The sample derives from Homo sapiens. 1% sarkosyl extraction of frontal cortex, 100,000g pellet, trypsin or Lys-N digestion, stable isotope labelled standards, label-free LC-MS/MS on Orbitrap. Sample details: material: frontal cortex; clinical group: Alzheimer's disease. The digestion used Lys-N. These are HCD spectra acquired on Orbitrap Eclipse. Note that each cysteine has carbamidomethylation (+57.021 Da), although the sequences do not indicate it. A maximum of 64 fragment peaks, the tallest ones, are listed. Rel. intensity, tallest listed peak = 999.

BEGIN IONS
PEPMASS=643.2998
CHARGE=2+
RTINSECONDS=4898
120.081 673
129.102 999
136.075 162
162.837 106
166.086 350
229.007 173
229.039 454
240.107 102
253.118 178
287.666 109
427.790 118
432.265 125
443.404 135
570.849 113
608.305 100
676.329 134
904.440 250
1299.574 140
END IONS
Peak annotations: 120.081 -> F immonium | 166.086 -> y1 | 904.440 -> b8 | 253.118 -> y2 | 676.329 -> b6
Best candidate: KGFVEDLDESF [almost certain, 99%]
Mods: none
Formula: C58H84N12O21
Intensity explained: 36%
Bonds covered: 4 of 10
From protein: Protein disulfide-isomerase TMX3 (TMX3, Q96JJ7)
Position in protein: 25-35
Taxon: Homo sapiens
Measured neutral mass: 1284.585 Da
Stretches of unproven order: K1-D6, L7-D8